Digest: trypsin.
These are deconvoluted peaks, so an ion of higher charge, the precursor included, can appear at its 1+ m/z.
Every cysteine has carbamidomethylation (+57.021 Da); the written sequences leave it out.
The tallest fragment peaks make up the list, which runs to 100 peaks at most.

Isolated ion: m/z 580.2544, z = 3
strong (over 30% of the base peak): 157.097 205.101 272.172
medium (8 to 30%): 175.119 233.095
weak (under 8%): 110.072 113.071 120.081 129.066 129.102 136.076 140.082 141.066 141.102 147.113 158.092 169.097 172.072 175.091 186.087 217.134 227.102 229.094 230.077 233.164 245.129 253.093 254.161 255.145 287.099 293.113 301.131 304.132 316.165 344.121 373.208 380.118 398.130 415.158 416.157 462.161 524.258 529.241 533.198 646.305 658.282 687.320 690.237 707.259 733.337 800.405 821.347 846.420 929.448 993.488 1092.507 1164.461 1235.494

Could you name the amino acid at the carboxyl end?
Arginine (R).

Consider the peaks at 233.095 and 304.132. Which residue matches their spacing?
The gap amounts to 71.037; the matching residue is alanine (A) at residue mass 71.037.

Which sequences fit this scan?
TMAGGNDYEIYHDPR (99%)

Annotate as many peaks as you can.
110.072 -> immonium H, 129.066 -> internal-AG, 136.076 -> immonium Y, 158.092 -> y1-NH3, 172.072 -> internal-GN, 175.119 -> y1, 186.087 -> internal-AGG, 205.101 -> a2, 229.094 -> internal-GGN, 230.077 -> internal-ND, 233.095 -> b2, 253.093 -> internal-HD, 254.161 -> y2-H2O, 255.145 -> y2-NH3, 272.172 -> y2, 287.099 -> internal-GND, 293.113 -> internal-YE, 301.131 -> internal-YH, 304.132 -> b3, 344.121 -> internal-GGND, 416.157 -> internal-YHD, 524.258 -> y4, 529.241 -> internal-IYHD, 687.320 -> y5, 800.405 -> y6, 929.448 -> y7, 1092.507 -> y8